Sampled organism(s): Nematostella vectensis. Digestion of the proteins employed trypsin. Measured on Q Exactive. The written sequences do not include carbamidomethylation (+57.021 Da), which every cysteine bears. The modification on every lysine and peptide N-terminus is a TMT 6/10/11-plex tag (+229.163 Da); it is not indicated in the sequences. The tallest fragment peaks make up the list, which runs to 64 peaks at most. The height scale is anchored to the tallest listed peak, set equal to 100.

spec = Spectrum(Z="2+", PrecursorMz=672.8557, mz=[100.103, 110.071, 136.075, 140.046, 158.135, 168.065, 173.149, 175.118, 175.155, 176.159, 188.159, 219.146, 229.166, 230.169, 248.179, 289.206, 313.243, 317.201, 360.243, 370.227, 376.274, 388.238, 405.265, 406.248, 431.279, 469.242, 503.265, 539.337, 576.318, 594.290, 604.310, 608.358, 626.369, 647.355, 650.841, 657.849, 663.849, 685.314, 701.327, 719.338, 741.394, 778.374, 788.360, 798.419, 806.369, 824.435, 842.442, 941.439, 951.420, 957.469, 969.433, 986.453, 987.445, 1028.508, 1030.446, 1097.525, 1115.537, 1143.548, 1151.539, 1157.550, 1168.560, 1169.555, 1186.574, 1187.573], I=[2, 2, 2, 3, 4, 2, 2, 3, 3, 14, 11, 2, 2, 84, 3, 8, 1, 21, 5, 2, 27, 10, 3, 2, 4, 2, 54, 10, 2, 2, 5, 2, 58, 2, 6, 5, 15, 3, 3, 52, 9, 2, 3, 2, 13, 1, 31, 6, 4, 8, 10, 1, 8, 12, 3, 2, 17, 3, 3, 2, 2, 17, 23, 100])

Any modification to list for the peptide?
No, there is none to report.

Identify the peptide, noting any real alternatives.
1. SADTDSYK - 99%

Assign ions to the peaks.
imm Y 136.075, cleaved tag 230.169, a1 289.206, b1 317.201, a2 360.243, b2-H2O 370.227, y1 376.274, b2 388.238, b3 503.265, y2 539.337, a4 576.318, b4 604.310, y3-H2O 608.358, y3 626.369, precursor-H2O++ 663.849, b5-H2O 701.327, b5 719.338, y4 741.394, a6 778.374, b6-H2O 788.360, b6 806.369, y5-H2O 824.435, y5 842.442, a7 941.439, b7-H2O 951.420, y6 957.469, b7 969.433, y7 1028.508